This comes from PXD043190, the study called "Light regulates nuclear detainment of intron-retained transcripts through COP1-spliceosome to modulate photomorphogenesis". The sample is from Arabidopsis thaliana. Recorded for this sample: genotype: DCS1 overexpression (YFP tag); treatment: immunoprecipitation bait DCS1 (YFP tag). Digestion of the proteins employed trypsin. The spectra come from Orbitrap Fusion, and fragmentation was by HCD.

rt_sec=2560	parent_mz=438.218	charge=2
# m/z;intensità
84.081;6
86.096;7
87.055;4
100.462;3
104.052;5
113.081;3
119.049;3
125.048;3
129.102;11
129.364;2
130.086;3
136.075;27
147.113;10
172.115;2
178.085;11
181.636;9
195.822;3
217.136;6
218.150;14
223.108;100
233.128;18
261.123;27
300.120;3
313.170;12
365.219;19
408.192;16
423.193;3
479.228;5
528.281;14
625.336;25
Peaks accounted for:
mz,ion
147.11,y1
218.15,y2
365.22,y3
528.28,y4
625.34,y5
313.17,y5++
129.10,y1-H2O
130.09,y1-NH3
223.11,a2
233.13,int YP-CO
261.12,int YP
408.19,int PYF
479.23,int PYFA
84.08,Imm-K-NH3
136.08,Imm-Y
Assignment: SYPYFAK (99%)
PTMs: none | Elemental formula: C44H58N8O11 | Calculated mass: 874.4225 Da | Backbone bonds with an ion: 5 of 6 | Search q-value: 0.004 | Stretches of unproven order: S1-Y2